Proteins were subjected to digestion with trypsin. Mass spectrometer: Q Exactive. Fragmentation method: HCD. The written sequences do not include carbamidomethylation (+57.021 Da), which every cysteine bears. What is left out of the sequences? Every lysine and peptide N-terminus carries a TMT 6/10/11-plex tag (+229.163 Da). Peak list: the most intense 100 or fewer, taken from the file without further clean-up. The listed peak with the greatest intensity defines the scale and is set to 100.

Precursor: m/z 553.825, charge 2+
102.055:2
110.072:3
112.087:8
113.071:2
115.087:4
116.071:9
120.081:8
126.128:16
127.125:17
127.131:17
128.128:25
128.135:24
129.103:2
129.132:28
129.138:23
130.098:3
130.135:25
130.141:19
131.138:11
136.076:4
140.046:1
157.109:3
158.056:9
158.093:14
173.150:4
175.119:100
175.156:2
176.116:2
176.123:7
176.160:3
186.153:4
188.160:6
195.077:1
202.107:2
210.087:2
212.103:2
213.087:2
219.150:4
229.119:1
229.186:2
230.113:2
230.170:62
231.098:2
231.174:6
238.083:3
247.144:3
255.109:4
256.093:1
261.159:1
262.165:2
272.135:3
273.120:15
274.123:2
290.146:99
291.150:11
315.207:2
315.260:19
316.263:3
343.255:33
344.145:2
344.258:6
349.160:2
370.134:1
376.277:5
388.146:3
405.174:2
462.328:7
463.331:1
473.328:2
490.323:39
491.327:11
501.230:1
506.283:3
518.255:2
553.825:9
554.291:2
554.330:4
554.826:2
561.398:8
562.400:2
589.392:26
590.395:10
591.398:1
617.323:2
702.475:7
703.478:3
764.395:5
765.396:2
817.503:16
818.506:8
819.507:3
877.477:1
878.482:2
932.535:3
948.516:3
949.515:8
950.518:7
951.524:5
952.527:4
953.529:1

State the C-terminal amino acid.
Arginine (R).

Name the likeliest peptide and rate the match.
1. LFVLDDR	99%

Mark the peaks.
112.09 [imm(R-NH3)], 120.08 [imm(F)], 126.13 [tag reporter], 127.13 [tag reporter], 127.13 [tag reporter], 128.13 [tag reporter], 128.14 [tag reporter], 129.13 [tag reporter], 129.14 [tag reporter], 130.14 [tag reporter], 130.14 [tag reporter], 131.14 [tag reporter], 157.11 [y1-H2O], 158.09 [y1-NH3], 175.12 [y1], 176.12 [y1+i], 219.15 [FV-CO internal], 229.12 [LD internal], 230.17 [tag ion], 231.17 [tag ion+i], 247.14 [FV internal], 272.14 [y2-H2O], 273.12 [y2-NH3], 274.12 [y2-NH3+i], 290.15 [y2], 291.15 [y2+i], 315.26 [a1], 316.26 [a1+i], 343.26 [b1], 344.15 [LDD internal], 344.26 [b1+i], 388.15 [y3-NH3], 405.17 [y3], 462.33 [a2], 463.33 [a2+i], 490.32 [b2], 491.33 [b2+i], 501.23 [y4-NH3], 518.26 [y4], 553.83 [prec(2+)], 554.33 [prec(2+)+i], 561.40 [a3], 562.40 [a3+i], 589.39 [b3], 590.40 [b3+i], 591.40 [b3+2i], 617.32 [y5], 702.48 [b4], 703.48 [b4+i], 764.40 [y6], 765.40 [y6+i], 817.50 [b5], 818.51 [b5+i], 819.51 [b5+2i], 932.54 [b6]

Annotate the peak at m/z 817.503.
The ion at m/z 817.503 is b5, corresponding to the first 5 residues (LFVLD), charge 1+.